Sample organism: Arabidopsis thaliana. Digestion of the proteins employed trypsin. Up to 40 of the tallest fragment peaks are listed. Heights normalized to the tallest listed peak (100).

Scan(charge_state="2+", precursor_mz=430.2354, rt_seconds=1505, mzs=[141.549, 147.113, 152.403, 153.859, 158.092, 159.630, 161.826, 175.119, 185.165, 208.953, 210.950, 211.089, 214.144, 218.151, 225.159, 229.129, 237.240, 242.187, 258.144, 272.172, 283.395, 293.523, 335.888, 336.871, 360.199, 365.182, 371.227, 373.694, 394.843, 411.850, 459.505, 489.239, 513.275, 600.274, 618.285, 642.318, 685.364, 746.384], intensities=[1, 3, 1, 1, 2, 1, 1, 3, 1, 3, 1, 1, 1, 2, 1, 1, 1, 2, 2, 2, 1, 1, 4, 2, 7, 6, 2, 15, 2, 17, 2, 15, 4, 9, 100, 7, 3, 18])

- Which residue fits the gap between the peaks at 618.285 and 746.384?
  Gap 128.099: lysine (K), residue mass 128.095.

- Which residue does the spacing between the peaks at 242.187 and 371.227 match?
  The gap is 129.040, which matches glutamate (E), residue mass 129.043.

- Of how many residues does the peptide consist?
  Its length is 7 residues.

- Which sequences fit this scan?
  LKEENAR
Reliability: 99%

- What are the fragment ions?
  [(158.092, "y1-17"), (175.119, "y1"), (225.159, "b2-17"), (229.129, "y2-17"), (242.187, "b2"), (258.144, "int. KE"), (360.199, "y3"), (365.182, "y6-17^2"), (371.227, "b3"), (373.694, "y6^2"), (489.239, "y4"), (600.274, "y5-18"), (618.285, "y5"), (685.364, "b6"), (746.384, "y6")]

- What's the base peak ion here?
  The ion y5 gives the peak at m/z 618.285; it corresponds to the last 5 residues (EENAR), charge 1+.

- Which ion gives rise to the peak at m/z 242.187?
  That's b2 at m/z 242.187, in other words the first 2 residues (LK), charge 1+.